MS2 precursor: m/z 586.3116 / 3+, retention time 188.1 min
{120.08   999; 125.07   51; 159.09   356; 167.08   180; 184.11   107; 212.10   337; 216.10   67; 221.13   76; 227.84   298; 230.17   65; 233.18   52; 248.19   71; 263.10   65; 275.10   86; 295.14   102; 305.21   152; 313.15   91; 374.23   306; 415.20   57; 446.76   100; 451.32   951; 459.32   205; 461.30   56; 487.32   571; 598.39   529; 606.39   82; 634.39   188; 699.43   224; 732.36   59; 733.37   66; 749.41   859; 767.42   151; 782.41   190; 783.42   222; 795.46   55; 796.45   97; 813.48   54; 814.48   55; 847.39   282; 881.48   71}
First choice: [TMTpro]-S[Phospho]IFDPNTFK[TMTpro]
Match probability: 0.99
Other candidates: none in contention
PTMs: a TMTpro tag on the N-terminus, phosphorylation on S1 and a TMTpro tag on K9; Bonds covered: 6 of 8; Source protein: Disks large homolog 5 (DLG5, Q8TDM6); Residues: 972-980; Precursor neutral mass: 1755.913 Da; Order not shown by the fragments: S1-F3
Labelled peaks:
imm. F: 120.08
int PN-28: 184.11
int PN: 212.10
int NT: 216.10
int FD: 263.10
int PNT-18: 295.14
intact tag: 305.21
int PNT: 313.15
y5-18^2: 446.76
y1: 451.32
b2-98: 487.32
y2: 598.39
b3-98: 634.39
y3: 699.43
b3: 732.36
b4-98: 749.41
y4-18: 795.46
y4-17: 796.45
y4: 813.48
y4 isotope: 814.48
b4: 847.39

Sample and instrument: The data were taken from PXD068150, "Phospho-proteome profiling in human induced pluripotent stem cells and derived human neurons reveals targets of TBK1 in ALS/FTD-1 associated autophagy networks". Material from Homo sapiens was analysed. Sample conditions: method: TMTpro 18-plex, Orbitrap HCD MS2. Enzymatic digestion was performed using trypsin. The technique used to fragment the peptides was HCD.